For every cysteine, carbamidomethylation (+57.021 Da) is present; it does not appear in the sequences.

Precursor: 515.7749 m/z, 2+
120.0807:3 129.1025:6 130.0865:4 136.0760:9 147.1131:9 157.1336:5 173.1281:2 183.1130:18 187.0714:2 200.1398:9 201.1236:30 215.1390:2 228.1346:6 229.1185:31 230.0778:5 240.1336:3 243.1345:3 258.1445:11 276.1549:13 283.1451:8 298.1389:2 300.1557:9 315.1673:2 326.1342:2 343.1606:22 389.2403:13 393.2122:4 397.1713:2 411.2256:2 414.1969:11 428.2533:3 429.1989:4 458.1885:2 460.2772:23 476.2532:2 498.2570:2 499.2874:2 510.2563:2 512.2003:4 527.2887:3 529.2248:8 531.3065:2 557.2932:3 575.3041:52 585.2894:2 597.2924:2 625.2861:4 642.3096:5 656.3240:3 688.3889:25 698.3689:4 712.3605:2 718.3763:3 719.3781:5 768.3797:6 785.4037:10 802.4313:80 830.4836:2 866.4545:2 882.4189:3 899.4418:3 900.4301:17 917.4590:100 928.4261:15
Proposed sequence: LDNIDALEK (0.99)
Modifications: none
Calculated mass: 1029.5342 Da
Error: +1.0 ppm
Bond coverage: 8 of 8
Observed mass: 1029.535 Da
Order not shown by the fragments: none
Annotated peaks: 147.1131 = y1, 276.1549 = y2, 389.2403 = y3, 460.2772 = y4, 575.3041 = y5, 688.3889 = y6, 802.4313 = y7, 917.4590 = y8, 229.1185 = b2, 343.1606 = b3, 642.3096 = b6, 129.1025 = y1-H2O, 130.0865 = y1-NH3, 258.1445 = y2-H2O, 557.2932 = y5-H2O, 785.4037 = y7-NH3, 899.4418 = y8-H2O, 900.4301 = y8-NH3, 326.1342 = b3-NH3, 625.2861 = b6-NH3, 201.1236 = a2, 315.1673 = a3, 187.0714 = int. DA, 200.1398 = int. NI-CO, 215.1390 = int. LE-CO, 228.1346 = int. NI, 230.0778 = int. DN, 243.1345 = int. LE, 300.1557 = int. IDA, 414.1969 = int. NIDA, 429.1989 = int. DALE, 458.1885 = int. DNID

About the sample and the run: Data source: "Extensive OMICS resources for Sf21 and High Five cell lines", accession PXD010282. Species listed for the study: Spodoptera frugiperda and Trichoplusia ni. Protease: trypsin. The software merged each recognised isotope cluster into one peak at charge 1.